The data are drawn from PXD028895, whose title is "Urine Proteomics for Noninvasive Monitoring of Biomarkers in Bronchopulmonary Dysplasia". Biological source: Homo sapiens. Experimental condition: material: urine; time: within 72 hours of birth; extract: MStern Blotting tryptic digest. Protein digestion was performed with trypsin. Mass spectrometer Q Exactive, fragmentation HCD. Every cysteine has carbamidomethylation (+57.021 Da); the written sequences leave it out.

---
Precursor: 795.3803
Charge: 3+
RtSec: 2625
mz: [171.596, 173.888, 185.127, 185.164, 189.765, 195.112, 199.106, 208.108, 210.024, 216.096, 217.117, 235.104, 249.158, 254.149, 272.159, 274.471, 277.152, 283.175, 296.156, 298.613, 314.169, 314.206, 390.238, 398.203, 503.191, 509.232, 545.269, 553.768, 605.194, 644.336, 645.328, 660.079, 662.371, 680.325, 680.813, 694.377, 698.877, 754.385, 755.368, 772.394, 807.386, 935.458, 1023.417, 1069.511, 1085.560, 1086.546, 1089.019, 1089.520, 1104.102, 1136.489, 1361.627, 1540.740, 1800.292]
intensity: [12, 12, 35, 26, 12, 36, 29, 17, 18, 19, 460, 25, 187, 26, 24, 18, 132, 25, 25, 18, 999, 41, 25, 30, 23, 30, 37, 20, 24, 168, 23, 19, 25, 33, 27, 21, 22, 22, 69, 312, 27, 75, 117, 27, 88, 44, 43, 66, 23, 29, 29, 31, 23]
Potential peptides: {"IASFSQNCDIYPGKDFVQPPT": 0.90}
Formula: C107H158N26O34S
Monoisotopic mass: 2383.1154 Da
Error: +1.5 ppm
Explained intensity: 67%
Backbone bonds with an ion: 7 of 20
From protein: Kininogen-1 (KNG1, P01042)
Position in protein: 241-261
Peptide ends: one end was not made by the enzyme
Residues the ladder does not order: I1-A2, F4-D9, P12-Q18, P20-T21
Explained peaks:
185.127 b2
195.112 internal-PP
199.106 y2-H2O
216.096 internal-SQ
217.117 y2
235.104 internal-SF
249.158 internal-IY-CO
254.149 b3-H2O
272.159 b3
277.152 internal-IY
283.175 internal-PGK
296.156 y3-H2O
314.169 y3
398.203 internal-PGKD
503.191 internal-NCDI
545.269 internal-PGKDF
644.336 internal-PGKDFV
1023.417 b9
1085.560 y10
1136.489 b10